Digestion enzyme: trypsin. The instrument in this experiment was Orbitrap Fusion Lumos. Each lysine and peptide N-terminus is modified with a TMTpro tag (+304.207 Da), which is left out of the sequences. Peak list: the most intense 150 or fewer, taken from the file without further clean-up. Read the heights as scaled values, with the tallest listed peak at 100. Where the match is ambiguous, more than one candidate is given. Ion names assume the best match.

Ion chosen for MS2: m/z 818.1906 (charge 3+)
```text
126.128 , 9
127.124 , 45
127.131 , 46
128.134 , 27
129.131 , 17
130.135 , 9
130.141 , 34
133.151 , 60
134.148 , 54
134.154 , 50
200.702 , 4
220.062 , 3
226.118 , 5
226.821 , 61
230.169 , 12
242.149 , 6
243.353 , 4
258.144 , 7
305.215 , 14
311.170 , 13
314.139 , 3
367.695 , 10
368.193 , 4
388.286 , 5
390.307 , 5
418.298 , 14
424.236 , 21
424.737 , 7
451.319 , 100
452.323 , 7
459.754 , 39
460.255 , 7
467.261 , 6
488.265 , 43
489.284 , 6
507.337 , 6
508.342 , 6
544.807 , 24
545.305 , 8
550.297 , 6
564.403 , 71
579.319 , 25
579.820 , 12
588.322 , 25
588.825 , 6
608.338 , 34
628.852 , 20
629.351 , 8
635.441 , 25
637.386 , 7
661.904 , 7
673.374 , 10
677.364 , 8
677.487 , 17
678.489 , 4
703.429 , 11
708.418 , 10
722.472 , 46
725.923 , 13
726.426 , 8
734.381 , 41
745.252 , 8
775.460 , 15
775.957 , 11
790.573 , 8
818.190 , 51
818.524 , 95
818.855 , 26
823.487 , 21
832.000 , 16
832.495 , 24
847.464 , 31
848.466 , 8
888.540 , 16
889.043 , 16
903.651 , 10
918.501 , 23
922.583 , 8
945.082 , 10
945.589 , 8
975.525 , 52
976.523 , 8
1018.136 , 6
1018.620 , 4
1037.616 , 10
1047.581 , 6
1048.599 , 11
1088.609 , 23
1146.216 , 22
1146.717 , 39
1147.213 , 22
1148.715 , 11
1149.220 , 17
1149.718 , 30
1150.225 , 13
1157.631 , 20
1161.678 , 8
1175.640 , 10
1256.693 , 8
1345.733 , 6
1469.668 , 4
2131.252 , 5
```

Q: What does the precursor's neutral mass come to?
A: Mass (neutral) 2451.550 Da, computed as (m/z − 1.00728) × 3.

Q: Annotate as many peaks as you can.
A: y1 451.319, y2 564.403, y3 677.487, y4 790.573, y5 903.651, y13 2+ 1018.136, b1 418.298, b4 703.429, b8 2+ 725.923, b9 2+ 775.460, b10 2+ 832.000, b11 2+ 888.540, b12 2+ 945.082, b10-NH3 2+ 823.487, a1 390.307, precursor 3+ 818.190, whole tag 305.215, reporter ion 126.128, reporter ion 127.124, reporter ion 127.131, reporter ion 128.134, reporter ion 129.131, reporter ion 130.135, reporter ion 130.141, reporter ion 133.151, reporter ion 134.148, reporter ion 134.154, y1 M+1 452.323, y3 M+1 678.489, b8 2+ M+1 726.426, b9 2+ M+1 775.957, precursor 3+ M+1 818.524, precursor 3+ M+2 818.855, b10 2+ M+1 832.495, b11 2+ M+1 889.043, b12 2+ M+1 945.589

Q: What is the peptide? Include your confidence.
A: LGLDEGKEVLILLK
Match probability: 0.99

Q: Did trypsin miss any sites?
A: 1 left uncut: after K7.

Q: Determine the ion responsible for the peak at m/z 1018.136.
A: m/z 1018.136: y13 2+, the last 13 residues (GLDEGKEVLILLK), charge 2+.

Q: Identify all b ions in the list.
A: b1, b4, b8, b9, b10, b11 and b12.